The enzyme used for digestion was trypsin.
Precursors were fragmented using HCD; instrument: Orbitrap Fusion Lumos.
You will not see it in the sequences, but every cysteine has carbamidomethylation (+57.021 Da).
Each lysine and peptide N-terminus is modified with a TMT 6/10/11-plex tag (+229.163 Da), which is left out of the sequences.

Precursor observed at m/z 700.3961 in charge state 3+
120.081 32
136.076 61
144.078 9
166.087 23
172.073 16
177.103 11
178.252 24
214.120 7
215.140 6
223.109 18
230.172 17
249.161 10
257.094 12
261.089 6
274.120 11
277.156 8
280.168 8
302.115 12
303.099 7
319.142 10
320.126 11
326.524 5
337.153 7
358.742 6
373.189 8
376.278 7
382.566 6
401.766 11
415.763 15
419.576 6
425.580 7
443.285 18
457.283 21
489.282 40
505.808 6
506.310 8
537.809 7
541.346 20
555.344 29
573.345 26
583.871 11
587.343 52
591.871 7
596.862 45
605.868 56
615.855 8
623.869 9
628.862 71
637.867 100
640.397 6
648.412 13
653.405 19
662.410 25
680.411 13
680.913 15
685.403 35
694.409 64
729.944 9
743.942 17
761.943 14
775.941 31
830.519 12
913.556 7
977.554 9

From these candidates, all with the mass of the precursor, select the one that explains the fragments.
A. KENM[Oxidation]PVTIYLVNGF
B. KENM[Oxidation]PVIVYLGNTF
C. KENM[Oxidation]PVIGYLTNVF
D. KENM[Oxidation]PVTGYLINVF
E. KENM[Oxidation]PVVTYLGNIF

A; KENM[Oxidation]PVTIYLVNGF.

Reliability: 99%
What each peak is: 166.087 (y1), 223.109 (y2), 337.153 (y3), 358.742 (b2 2+), 830.519 (b3), 415.763 (b3 2+), 977.554 (b4), 489.282 (b4 2+), 537.809 (b5 2+), 587.343 (b6 2+), 637.867 (b7 2+), 694.409 (b8 2+), 775.941 (b9 2+), 319.142 (y3-H2O), 320.126 (y3-NH3), 913.556 (b4-CH4SO), 628.862 (b7-H2O 2+), 685.403 (b8-H2O 2+), 144.078 (internal NG-CO), 172.073 (internal NG), 214.120 (internal VN), 215.140 (internal TI), 249.161 (internal IY-CO), 277.156 (internal IY), 120.081 (immonium F), 136.076 (immonium Y), 230.172 (whole tag)